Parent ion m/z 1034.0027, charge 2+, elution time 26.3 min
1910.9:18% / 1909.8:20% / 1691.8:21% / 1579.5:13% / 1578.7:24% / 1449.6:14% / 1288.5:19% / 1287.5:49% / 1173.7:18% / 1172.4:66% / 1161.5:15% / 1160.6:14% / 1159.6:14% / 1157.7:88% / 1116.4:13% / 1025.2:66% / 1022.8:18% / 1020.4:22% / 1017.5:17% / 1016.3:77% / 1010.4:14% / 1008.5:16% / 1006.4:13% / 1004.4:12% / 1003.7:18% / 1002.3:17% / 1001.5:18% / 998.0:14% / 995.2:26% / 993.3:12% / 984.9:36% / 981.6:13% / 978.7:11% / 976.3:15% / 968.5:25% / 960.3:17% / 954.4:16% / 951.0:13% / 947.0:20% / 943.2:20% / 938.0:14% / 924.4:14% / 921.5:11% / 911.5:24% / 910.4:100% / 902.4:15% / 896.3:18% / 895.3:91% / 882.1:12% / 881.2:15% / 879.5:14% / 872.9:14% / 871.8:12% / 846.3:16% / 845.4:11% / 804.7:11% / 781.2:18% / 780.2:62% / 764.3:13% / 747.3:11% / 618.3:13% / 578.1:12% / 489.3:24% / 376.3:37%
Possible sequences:
1) [TMT6plex]-SFNSDDFDYEELK[TMT6plex] (confidence 99%)
Mods: a TMT 6/10/11-plex tag on the N-terminus and a TMT 6/10/11-plex tag on K13
Formula: C87[13C]8H137N17[15N]2O32
Calculated mass: 2065.9886 Da
Precursor mass error: +1.1 ppm
Explained intensity: 40%
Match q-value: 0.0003
Source protein: Glucose-induced degradation protein 4 homolog (GID4, Q8IVV7)
Measured neutral mass: 2065.991 Da
Residues whose order the peaks leave open: S1-N3, S4-D5, F7-D8
Assignments:
1910.9:18% [?] / 1909.8:20% [?] / 1691.8:21% [b12] / 1579.5:13% [b11 iso1] / 1578.7:24% [b11] / 1449.6:14% [b10] / 1288.5:19% [y8 iso1] / 1287.5:49% [y8] / 1173.7:18% [?] / 1172.4:66% [y7] / 1161.5:15% [?] / 1160.6:14% [?] / 1159.6:14% [?] / 1157.7:88% [?] / 1116.4:13% [?] / 1025.2:66% [?] / 1022.8:18% [?] / 1020.4:22% [?] / 1017.5:17% [?] / 1016.3:77% [?] / 1010.4:14% [?] / 1008.5:16% [?] / 1006.4:13% [?] / 1004.4:12% [?] / 1003.7:18% [?] / 1002.3:17% [?] / 1001.5:18% [?] / 998.0:14% [?] / 995.2:26% [?] / 993.3:12% [?] / 984.9:36% [?] / 981.6:13% [?] / 978.7:11% [?] / 976.3:15% [?] / 968.5:25% [?] / 960.3:17% [?] / 954.4:16% [?] / 951.0:13% [?] / 947.0:20% [?] / 943.2:20% [?] / 938.0:14% [?] / 924.4:14% [?] / 921.5:11% [?] / 911.5:24% [y5 iso1] / 910.4:100% [y5] / 902.4:15% [?] / 896.3:18% [b6 iso1] / 895.3:91% [b6] / 882.1:12% [?] / 881.2:15% [?] / 879.5:14% [?] / 872.9:14% [?] / 871.8:12% [?] / 846.3:16% [?] / 845.4:11% [?] / 804.7:11% [?] / 781.2:18% [b5 iso1] / 780.2:62% [b5] / 764.3:13% [?] / 747.3:11% [y4] / 618.3:13% [y3] / 578.1:12% [b3] / 489.3:24% [y2] / 376.3:37% [y1]

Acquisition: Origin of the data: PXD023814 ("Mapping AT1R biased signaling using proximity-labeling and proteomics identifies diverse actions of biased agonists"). The sample analysed here came from Homo sapiens. Conditions of this sample: material: cells (streptavidin-enriched proximity-labeled proteins); genotype: doxycycline-inducible AT1R-APEX overexpression; extract: biotin-streptavidin enrichment; method: TMT multiplexed labeling, Orbitrap. Peptides were produced with trypsin as the protease. Fragmentation type: CID. Low-resolution MS/MS; allow 0.5 m/z on fragment masses.